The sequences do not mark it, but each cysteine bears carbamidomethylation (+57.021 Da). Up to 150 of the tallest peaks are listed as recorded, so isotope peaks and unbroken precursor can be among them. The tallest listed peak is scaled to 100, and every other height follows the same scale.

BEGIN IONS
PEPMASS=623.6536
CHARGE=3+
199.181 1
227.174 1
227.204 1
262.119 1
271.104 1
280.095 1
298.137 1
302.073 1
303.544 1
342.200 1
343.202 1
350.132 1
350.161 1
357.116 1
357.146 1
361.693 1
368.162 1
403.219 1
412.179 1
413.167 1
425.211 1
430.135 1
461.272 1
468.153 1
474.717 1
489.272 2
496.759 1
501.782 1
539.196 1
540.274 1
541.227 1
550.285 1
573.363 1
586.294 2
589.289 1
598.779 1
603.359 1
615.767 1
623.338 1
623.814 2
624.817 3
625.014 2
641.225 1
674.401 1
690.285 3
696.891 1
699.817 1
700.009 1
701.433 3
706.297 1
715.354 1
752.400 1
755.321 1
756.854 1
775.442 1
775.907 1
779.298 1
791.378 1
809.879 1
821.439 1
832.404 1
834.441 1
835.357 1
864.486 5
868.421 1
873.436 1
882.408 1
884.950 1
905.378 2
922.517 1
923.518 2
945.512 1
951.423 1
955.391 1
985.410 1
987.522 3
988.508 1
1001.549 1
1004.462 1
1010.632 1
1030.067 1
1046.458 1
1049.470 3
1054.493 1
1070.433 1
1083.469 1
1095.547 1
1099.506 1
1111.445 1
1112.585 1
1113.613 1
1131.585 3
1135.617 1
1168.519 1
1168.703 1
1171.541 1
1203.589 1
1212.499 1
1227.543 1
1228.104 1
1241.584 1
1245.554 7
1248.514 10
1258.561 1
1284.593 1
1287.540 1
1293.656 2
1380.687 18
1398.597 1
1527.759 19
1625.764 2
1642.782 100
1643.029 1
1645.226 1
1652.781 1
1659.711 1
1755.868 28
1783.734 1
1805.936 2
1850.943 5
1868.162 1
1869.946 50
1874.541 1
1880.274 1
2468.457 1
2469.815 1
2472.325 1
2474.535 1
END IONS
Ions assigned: y4 573.363, y5 701.433, y6 864.486, y7 1001.549, y9 1293.656, y10 1380.687, y11 1527.759, y12 1642.782, y13 1755.868, b2 227.174, b3 342.200, b4 489.272, b9 1168.519, b12++ 791.378, y8-H2O 1112.585, y12-NH3 1625.764, a2 199.181, a4 461.272, int(DFS) 350.132
Suggested sequence: LLDFSYEHYQK(hib)ALR
Conf.: highly likely
Formula: C87H129N21O25
Matched intensity: 54%
Cleavages seen: 10 of 13
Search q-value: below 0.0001
Taxon: Mus musculus
Measured neutral mass: 1867.939 Da

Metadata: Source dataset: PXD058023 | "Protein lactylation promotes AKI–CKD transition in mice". Species: Mus musculus. Conditions of this sample: material: kidney. Enzyme: trypsin. What were the spectra measured on? timsTOF Pro. Multiply charged fragments may be listed at their singly charged m/z, since the data were charge-deconvoluted.